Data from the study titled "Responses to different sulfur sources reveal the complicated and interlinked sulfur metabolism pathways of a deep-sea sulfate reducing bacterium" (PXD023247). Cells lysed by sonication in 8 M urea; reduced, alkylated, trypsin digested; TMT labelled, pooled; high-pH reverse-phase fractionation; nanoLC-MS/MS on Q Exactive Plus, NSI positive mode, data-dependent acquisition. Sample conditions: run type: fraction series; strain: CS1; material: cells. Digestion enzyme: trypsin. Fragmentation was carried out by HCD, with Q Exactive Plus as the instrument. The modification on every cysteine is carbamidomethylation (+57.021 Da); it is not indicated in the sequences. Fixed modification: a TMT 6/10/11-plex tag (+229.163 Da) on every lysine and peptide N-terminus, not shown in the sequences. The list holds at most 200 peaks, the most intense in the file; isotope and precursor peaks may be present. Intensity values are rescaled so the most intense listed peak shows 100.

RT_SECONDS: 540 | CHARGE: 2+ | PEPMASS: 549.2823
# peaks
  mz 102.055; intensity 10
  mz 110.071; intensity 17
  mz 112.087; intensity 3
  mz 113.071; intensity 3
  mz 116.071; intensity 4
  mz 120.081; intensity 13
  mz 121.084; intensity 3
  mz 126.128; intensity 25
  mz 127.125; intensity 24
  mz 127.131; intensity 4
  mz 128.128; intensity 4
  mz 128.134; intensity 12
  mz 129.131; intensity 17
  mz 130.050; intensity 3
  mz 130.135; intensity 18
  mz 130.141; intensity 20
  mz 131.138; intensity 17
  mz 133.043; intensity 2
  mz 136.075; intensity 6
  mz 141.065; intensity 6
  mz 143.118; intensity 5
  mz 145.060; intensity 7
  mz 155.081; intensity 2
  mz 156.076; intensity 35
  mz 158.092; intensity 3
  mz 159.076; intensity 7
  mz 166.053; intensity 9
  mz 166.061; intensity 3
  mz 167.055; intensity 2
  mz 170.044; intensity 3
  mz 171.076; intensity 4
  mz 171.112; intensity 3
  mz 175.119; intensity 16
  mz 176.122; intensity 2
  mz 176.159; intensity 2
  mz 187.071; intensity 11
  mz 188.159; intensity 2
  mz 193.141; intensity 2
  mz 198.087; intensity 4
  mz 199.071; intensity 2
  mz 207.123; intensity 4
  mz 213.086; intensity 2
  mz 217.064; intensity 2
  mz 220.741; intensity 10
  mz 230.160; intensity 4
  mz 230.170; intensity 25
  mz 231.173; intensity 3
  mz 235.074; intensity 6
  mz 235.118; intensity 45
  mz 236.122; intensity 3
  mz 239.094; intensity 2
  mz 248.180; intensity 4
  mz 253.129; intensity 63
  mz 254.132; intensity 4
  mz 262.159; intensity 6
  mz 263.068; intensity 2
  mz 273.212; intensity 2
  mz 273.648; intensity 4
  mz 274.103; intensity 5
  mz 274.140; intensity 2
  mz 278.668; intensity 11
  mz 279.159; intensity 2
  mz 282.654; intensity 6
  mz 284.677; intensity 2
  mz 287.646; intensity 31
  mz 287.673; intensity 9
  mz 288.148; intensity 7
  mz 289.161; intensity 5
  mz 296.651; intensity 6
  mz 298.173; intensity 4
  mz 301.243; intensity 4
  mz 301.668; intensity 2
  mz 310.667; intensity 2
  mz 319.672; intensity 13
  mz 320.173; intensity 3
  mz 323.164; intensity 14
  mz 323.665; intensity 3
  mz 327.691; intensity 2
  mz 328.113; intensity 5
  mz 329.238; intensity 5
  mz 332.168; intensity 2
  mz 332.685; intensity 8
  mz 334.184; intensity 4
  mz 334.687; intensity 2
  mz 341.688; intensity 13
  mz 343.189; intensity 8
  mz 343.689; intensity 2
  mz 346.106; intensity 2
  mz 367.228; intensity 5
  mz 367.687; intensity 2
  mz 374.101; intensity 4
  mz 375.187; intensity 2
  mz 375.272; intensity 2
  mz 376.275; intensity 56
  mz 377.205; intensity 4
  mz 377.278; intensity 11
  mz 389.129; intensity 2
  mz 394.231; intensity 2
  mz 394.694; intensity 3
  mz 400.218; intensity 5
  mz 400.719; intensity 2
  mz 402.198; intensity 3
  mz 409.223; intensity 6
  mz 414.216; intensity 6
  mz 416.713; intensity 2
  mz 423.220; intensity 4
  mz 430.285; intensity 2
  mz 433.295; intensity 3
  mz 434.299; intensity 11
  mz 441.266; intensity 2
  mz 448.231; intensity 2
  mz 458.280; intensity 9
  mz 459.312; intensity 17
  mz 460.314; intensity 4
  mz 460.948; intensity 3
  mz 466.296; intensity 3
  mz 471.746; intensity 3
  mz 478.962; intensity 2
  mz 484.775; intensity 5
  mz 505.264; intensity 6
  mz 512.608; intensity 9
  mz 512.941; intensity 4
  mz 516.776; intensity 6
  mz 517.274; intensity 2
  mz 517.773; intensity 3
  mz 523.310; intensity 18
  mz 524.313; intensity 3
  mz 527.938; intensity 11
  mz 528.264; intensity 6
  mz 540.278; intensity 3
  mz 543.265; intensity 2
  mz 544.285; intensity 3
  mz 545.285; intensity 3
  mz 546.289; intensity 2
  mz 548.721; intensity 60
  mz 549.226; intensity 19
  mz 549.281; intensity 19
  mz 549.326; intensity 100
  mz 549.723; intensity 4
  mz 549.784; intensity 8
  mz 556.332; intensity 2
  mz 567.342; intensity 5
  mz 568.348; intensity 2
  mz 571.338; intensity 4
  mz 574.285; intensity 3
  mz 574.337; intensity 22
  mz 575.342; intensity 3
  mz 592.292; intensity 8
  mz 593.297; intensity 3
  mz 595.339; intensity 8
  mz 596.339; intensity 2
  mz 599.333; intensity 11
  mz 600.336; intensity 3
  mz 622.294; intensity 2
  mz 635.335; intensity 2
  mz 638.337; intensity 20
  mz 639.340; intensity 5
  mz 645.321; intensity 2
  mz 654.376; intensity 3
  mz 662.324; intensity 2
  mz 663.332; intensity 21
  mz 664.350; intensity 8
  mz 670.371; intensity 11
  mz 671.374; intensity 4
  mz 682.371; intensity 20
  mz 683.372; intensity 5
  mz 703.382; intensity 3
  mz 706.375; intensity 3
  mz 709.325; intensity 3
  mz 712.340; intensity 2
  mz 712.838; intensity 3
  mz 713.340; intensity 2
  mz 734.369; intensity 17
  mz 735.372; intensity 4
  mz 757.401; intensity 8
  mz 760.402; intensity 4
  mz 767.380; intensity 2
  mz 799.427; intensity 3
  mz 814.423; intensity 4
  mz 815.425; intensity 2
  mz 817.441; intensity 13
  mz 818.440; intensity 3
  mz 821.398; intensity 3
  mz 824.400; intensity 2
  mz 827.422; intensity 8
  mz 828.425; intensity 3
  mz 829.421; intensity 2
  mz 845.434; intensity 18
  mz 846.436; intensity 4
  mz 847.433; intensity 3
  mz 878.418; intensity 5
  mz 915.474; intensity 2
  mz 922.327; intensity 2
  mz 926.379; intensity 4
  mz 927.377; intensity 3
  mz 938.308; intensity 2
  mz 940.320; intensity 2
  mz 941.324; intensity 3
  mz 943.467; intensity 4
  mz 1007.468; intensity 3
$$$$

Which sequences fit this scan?
VEHSYPH
Reliability: 98%

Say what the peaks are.
156.076 y1+, 253.129 y2+, 329.238 b1+, 458.280 b2+, 595.339 b3+, 682.371 b4+, 341.688 b4++, 845.434 b5+, 423.220 b5++, 471.746 b6++, 235.118 y2-H2O+, 332.685 b4-H2O++, 827.422 b5-H2O+, 414.216 b5-H2O++, 301.243 a1+, 430.285 a2+, 567.342 a3+, 654.376 a4+, 817.441 a5+, 540.278 precursor-H2O++, 549.281 precursor++, 102.055 immonium E, 110.071 immonium H, 136.075 immonium Y, 230.170 whole tag, 126.128 reporter, 127.125 reporter, 127.131 reporter, 128.128 reporter, 128.134 reporter, 129.131 reporter, 130.135 reporter, 130.141 reporter, 131.138 reporter, 231.173 whole tag M+1, 236.122 y2-H2O+ M+1, 254.132 y2+ M+1, 549.784 precursor++ M+1, 568.348 a3+ M+1, 596.339 b3+ M+1, 683.372 b4+ M+1, 818.440 a5+ M+1, 828.425 b5-H2O+ M+1, 829.421 b5-H2O+ M+2, 846.436 b5+ M+1, 847.433 b5+ M+2

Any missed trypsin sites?
Missed cleavages: none.

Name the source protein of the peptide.
Isoleucine--tRNA ligase (ileS, A0A6P1ZMJ1), residues 401 to 407.

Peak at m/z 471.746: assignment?
The peak at m/z 471.746 is the ion b6++, which here means the first 6 residues (VEHSYP), charge 2+.

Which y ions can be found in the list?
y1 and y2.